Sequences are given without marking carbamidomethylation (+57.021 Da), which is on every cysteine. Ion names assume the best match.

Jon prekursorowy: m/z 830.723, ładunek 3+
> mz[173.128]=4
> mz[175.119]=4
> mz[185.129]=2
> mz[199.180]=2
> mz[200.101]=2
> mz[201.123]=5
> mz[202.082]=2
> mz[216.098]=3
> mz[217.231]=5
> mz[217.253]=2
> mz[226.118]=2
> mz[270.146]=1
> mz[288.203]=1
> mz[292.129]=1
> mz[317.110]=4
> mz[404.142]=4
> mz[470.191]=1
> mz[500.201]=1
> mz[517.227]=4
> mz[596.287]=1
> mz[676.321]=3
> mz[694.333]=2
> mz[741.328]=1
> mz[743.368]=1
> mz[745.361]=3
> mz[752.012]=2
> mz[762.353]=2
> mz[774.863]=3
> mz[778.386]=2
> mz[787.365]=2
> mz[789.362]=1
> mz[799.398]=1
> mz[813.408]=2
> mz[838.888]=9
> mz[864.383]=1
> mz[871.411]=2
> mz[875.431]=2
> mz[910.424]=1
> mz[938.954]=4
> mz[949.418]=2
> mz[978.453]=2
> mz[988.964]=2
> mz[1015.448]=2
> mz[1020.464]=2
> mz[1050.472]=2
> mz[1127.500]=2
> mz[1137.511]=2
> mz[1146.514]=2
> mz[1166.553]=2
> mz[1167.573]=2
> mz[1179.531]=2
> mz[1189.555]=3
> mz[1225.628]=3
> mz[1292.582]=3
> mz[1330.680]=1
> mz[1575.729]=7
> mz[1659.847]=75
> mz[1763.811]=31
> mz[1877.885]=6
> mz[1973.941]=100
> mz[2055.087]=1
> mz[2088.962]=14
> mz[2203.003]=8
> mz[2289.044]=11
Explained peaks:
  175.12 y_1 +R
  694.33 y_12^2+
  1575.73 y_14 +ST
  838.89 y_15^2+ +T
  1763.81 y_16 +S
  938.95 y_17^2+ +L
  1973.94 y_18 +P
  2088.96 y_19 +D
  2203.00 y_20 +N
  201.12 b_2 +LS
  517.23 b_5 +SND
  978.45 y_18-H2O^2+
  270.15 b_3-H2O
  500.20 b_5-NH3
  173.13 a_2
  202.08 internal SN
  317.11 internal SND
  404.14 internal SSND
Rank 1: LSSNDPLSTSTSSTDRYESLSSR
Confidence: 90%
Explained intensity: 53%; Cleavages seen: 10 of 22; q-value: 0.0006; Organism: Danio rerio; Measured neutral mass: 2489.147 Da; Stretches of unproven order: L1-S2, S10-T11, S12-S22

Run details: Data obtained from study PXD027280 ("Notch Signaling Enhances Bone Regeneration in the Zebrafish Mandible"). The sample under study is from Danio rerio. Conditions of this sample: material: regenerating mandible tissue. The peptides come from proteins digested with trypsin. Spectra from Q Exactive HF. Processing: isotope clusters collapsed and converted to charge 1; other peaks left as measured.